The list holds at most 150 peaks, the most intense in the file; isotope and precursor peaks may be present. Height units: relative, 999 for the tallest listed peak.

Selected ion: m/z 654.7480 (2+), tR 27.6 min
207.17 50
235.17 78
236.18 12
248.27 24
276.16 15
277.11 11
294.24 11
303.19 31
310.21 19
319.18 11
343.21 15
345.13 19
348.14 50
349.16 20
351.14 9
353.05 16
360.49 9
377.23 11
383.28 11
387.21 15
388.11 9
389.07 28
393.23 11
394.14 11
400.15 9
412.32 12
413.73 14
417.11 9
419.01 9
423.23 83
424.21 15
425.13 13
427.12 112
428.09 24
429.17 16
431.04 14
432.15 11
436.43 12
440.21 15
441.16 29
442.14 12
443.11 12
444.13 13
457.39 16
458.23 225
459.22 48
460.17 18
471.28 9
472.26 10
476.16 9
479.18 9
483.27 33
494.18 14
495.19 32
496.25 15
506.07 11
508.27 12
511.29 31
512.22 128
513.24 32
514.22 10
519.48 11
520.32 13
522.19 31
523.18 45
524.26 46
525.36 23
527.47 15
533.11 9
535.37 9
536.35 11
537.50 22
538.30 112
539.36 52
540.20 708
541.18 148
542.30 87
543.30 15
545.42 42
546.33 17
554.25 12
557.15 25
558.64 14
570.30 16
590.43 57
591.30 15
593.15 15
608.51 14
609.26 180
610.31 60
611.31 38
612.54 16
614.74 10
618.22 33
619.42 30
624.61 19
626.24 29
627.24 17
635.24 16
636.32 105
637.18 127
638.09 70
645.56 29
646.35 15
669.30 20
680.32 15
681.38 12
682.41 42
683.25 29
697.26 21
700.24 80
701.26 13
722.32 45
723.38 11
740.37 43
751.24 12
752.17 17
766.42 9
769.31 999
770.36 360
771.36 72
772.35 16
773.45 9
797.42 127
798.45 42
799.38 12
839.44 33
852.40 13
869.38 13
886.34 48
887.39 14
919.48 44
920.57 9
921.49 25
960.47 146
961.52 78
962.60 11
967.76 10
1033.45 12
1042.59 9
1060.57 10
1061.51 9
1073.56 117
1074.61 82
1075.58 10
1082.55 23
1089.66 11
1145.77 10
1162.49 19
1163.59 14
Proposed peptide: QM(ox)C(triox)IC(cam)ADFEK
Match probability: 0.90
Molecular formula: C51H81N13O21S3 | Monoisotopic mass: 1307.4832 Da | Error: -1.3 ppm | Matched intensity: 48% | Backbone bonds with an ion: 5 of 9 | Taxon: Homo sapiens | Order not fixed by the main ion series: Q1-C3, F8-K10
Peak assignments: 248.27: a2, 423.23: y3, 424.21: y3 isotope, 427.12: b3, 428.09: b3 isotope, 512.22: a4, 522.19: b4-H2O, 523.18: b4-NH3, 538.30: y4, 539.36: y4 isotope, 540.20: b4, 541.18: b4 isotope, 609.26: y5, 610.31: y5 isotope, 700.24: b5, 701.26: b5 isotope, 769.31: y6, 770.36: y6 isotope, 886.34: b7, 887.39: b7 isotope

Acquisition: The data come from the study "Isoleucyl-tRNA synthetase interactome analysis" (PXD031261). The sample originates from Homo sapiens. Conditions of this sample: strain: HEK293T; material: cells; extract: anti-Flag affinity purification eluate, in-gel tryptic digest. The protease used was trypsin. Acquisition: CID on Orbitrap Fusion Lumos. Fragment tolerance: 0.5 m/z.